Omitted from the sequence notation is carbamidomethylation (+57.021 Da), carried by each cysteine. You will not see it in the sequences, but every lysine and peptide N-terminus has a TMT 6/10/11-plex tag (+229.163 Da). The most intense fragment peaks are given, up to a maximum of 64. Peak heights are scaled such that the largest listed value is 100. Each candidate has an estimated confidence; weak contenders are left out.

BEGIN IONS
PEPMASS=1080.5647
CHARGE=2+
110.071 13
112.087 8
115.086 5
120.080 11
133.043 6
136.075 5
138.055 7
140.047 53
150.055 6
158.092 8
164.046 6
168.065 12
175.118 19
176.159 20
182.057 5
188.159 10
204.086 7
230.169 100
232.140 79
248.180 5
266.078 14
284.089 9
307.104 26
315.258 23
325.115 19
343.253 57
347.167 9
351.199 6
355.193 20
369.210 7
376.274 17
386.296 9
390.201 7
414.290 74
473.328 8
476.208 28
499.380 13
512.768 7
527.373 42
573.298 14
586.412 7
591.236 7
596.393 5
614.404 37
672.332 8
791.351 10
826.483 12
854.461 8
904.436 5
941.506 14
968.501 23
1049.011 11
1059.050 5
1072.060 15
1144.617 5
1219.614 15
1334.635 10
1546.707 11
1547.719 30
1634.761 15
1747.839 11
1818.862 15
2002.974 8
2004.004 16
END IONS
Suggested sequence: LALSPDDTTIITVDEDGR [confident]
PTMs: only the fixed ones | Calculated monoisotopic mass: 2159.1160 Da | Precursor mass error: -0.6 ppm | Explained intensity: 55% | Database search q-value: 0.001 | Protein: Small-subunit processome Utp12 domain-containing protein (NEMVEDRAFT_v1g240296, A7RS02) | Protein's organism: Nematostella vectensis | Stretches of unproven order: P5-D6, T8-I10, T12-V13
Annotation: 175.12 y1; 232.14 y2; 347.17 y3; 476.21 y4; 591.24 y5; 791.35 y7; 904.44 y8; 1219.61 y11; 1334.64 y12; 1546.71 y14; 343.25 b1; 414.29 b2; 527.37 b3; 614.40 b4; 826.48 b6; 941.51 b7; 158.09 y1-NH3; 596.39 b4-H2O; 315.26 a1; 386.30 a2; 499.38 a3; 586.41 a4; 369.21 int ALSP; 112.09 imm. R-NH3; 230.17 cleaved tag

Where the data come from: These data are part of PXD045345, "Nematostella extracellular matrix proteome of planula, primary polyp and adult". Taxon: Nematostella vectensis. The study defines the extracellular matrix proteome (matrisome) of the sea anemone Nematostella vectensis and how it changes across life stages. Decellularized mesoglea from planula larvae (3 dpf), primary polyps (10 dpf) and adults was analysed in biological triplicates by TMT9plex quantitative proteomics with high pH fractionation. The protease used was trypsin. Which instrument? Q Exactive.